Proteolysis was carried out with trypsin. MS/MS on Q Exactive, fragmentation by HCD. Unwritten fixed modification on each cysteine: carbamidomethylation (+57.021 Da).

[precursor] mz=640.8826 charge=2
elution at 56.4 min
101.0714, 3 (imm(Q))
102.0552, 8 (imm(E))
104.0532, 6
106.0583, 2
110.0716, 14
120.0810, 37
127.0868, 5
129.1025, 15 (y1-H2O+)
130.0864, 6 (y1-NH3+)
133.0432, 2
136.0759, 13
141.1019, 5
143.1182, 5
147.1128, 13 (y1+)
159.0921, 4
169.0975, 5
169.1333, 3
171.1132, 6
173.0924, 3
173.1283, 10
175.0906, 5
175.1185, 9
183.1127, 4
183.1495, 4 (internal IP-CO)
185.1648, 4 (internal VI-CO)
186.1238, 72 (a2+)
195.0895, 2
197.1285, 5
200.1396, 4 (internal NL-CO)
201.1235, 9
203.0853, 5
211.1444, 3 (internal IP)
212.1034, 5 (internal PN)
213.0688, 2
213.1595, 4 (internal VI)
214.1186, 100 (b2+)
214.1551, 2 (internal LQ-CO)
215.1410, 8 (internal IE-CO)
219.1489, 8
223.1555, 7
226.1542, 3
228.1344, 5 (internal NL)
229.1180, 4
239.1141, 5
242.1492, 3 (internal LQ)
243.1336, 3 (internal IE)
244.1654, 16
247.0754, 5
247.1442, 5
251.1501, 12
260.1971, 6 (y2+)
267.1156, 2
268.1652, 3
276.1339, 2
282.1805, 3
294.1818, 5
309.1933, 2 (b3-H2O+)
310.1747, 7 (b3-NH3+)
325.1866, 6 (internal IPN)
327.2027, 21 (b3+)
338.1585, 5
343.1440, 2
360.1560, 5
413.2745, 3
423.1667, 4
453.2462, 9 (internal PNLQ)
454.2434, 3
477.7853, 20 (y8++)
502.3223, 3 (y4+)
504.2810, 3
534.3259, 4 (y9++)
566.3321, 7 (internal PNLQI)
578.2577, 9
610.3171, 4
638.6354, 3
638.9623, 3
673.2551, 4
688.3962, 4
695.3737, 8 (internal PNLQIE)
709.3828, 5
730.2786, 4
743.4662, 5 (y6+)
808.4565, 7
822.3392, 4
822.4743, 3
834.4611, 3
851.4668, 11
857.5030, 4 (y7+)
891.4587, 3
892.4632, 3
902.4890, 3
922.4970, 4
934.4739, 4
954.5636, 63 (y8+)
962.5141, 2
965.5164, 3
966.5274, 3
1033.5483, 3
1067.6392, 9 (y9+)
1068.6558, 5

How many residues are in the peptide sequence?
The peptide is 11 residues long.

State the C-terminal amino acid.
Lysine, K.

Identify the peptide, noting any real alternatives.
NVIPNLQIEIK
Match confidence: near certain

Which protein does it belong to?
ethanolamine kinase (PSYICH_LOCUS14559, A0A9P0DC70), residues 6 to 16.

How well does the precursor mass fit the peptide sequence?
The error is +0.5 ppm, given a calculated m/z of 640.8823.